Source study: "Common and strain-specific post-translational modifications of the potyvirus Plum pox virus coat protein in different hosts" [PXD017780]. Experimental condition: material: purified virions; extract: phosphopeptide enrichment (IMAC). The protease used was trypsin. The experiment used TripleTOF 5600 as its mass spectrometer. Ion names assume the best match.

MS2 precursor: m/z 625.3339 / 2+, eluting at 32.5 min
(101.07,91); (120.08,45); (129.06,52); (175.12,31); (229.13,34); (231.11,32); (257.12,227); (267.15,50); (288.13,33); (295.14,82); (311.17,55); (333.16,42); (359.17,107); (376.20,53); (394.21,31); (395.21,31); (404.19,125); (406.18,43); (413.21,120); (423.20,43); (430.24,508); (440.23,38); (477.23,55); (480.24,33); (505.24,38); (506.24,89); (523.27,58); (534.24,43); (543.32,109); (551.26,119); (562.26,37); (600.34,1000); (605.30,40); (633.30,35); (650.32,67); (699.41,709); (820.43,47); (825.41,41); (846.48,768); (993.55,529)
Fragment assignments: 101.07 a2; 120.08 F immonium; 129.06 b2; 175.12 y1; 229.13 a3; 257.12 b3; 267.15 internal-FF-CO; 295.14 internal-FF; 376.20 a4; 394.21 internal-FFV; 404.19 b4; 413.21 y4-NH3; 423.20 internal-QFF; 430.24 y4; 534.24 b5-NH3; 543.32 y5; 551.26 b5; 600.34 y6; 633.30 b6-NH3; 650.32 b6; 699.41 y7; 820.43 b8; 846.48 y8; 993.55 y9
Leading candidate: AGQFFVGLPASR
Confidence: confident
Next best: none in contention
Modifications: none | Chemical formula: C58H88N16O15 | Monoisotopic mass: 1248.6615 Da | Mass error: -6.6 ppm | Share of listed intensity explained: 86% | Observed mass: 1248.653 Da | Order not shown by the fragments: A1-G2, P9-S11